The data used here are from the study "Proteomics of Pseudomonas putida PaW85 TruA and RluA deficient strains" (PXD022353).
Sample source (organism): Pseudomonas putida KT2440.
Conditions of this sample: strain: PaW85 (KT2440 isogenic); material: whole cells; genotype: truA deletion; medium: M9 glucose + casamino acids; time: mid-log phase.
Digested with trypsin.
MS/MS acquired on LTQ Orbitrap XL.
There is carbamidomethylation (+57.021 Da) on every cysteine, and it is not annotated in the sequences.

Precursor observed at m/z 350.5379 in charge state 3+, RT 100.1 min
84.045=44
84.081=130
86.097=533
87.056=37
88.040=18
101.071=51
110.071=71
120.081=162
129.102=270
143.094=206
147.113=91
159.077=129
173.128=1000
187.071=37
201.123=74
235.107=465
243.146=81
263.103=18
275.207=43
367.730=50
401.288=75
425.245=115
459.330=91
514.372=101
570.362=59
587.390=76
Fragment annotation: 147.113 is y1+ | 275.207 is y2+ | 459.330 is y4+ | 587.390 is y5+ | 367.730 is y6++ | 425.245 is y7++ | 201.123 is b2+ | 129.102 is y1-H2O+ | 570.362 is y5-NH3+ | 173.128 is a2+ | 235.107 is int. DF-CO | 263.103 is int. DF | 84.045 is immonium Q-NH3 | 84.081 is immonium K-NH3 | 86.097 is immonium L/I | 88.040 is immonium D | 101.071 is immonium Q | 120.081 is immonium F
First choice: SLDFQALKK
Assignment confidence: 99%
Calculated monoisotopic mass: 1048.5917 Da | Share of listed intensity explained: 82% | Backbone bonds with an ion: 6 of 8 | Source protein: Catalase-peroxidase (katG, Q88GQ0) | Residues: 53-61 | Measured neutral mass: 1048.592 Da